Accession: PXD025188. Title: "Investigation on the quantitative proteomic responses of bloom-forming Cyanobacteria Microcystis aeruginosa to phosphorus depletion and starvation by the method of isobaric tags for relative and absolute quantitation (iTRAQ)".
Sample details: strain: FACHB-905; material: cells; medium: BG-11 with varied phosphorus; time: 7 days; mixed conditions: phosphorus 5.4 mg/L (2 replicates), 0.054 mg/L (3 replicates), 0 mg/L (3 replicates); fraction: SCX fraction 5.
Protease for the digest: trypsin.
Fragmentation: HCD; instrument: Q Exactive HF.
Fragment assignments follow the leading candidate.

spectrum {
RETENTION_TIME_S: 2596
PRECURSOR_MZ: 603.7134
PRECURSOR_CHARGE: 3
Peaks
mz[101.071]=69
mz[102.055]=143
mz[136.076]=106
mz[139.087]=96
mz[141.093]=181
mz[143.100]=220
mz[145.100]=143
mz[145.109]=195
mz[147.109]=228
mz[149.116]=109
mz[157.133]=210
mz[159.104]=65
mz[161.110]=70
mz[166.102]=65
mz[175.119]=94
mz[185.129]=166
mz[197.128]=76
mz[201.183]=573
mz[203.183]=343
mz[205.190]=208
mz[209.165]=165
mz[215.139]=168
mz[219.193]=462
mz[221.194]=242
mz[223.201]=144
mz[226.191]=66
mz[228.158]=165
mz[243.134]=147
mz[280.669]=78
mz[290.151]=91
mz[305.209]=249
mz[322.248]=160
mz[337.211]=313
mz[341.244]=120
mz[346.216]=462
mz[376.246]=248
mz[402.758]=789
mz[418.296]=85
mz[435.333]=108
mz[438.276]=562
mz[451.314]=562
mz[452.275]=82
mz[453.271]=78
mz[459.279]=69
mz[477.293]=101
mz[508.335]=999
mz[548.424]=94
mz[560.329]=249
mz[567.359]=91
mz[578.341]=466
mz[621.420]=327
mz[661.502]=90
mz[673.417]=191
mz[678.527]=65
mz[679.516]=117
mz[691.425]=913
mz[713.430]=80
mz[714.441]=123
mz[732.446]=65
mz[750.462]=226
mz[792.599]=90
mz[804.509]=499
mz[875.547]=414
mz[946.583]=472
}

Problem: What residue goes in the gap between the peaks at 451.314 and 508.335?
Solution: The spacing comes out at 57.021. That corresponds to glycine (G), residue mass 57.021.

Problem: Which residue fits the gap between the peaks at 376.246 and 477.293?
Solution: The residue matching the gap of 101.047 is threonine (T), residue mass 101.048.

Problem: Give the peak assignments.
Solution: y1 = 451.314; y2 = 508.335; y3 = 621.420; y4 = 750.462; b1 = 376.246; b2 = 477.293; b3 = 578.341; b4 = 691.425; b5 = 804.509; b6 = 875.547; b7 = 946.583; y4-H2O = 732.446; b2-H2O = 459.279; b3-H2O = 560.329; b4-H2O = 673.417; imm(E) = 102.055; tag ion = 305.209

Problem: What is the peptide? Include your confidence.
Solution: (+304.21)-ATTILAAIELGK(+304.21) (99%)

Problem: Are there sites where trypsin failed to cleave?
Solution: Missed cleavages: none.